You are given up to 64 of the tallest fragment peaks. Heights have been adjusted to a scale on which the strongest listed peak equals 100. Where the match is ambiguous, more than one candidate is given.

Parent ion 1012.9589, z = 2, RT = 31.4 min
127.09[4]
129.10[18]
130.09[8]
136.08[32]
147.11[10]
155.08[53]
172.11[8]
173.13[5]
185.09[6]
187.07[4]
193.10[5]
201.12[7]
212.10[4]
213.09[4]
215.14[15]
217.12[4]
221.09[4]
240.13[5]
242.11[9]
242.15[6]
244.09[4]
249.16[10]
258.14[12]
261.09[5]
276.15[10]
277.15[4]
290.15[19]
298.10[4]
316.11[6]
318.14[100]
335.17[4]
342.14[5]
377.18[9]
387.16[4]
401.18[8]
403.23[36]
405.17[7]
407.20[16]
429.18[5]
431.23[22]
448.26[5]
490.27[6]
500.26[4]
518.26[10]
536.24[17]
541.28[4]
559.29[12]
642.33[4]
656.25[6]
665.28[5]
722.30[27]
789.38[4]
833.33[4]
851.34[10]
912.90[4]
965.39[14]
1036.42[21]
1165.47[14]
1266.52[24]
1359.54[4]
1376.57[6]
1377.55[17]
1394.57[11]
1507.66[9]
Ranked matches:
* LSPGYIQTEANEGEEMEK 99%
PTMs: none | Calculated monoisotopic mass: 2023.9045 Da | Share of listed intensity explained: 77% | Cleavages seen: 14 of 17 | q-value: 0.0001 | Neutral mass: 2023.903 Da | Specificity: one end was not made by the enzyme | Order not fixed by the main ion series: L1-S2, P3-Y5
Explained peaks: 318.14 [int(PGY)], 155.08 [int(PG)], 136.08 [Y immonium], 722.30 [y6+], 1266.52 [y11+], 431.23 [int(PGYI)], 1036.42 [y9+], 129.10 [y1-H2O+], 536.24 [y4+], 1377.55 [y12-NH3+], 407.20 [y3+], 965.39 [y8+], 1165.47 [y10+], 559.29 [int(PGYIQ)], 258.14 [y2-H2O+], 1394.57 [y12+], 276.15 [y2+], 249.16 [int(YI-CO)], 147.11 [y1+], 518.26 [b5+], 851.34 [y7+], 242.11 [int(SPG)], 1507.66 [y13+], 130.09 [y1-NH3+], 201.12 [b2+], 316.11 [int(EGE)], 242.15 [int(IQ)], 490.27 [a5+], 1376.57 [y12-H2O+], 185.09 [int(SP)], 193.10 [int(GY-CO)], 173.13 [a2+], 665.28 [y5+], 261.09 [int(EM)], 833.33 [y7-H2O+], 127.09 [int(PG-CO)], 277.15 [int(YI)], 221.09 [int(GY)], 244.09 [int(NE)], 298.10 [int(EGE-H2O)], 912.90 [y16++]

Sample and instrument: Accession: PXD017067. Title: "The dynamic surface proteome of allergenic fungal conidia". Experimental condition: organism: Alternaria alternata; material: resting conidia. The digestion used trypsin. Instrument: Q Exactive.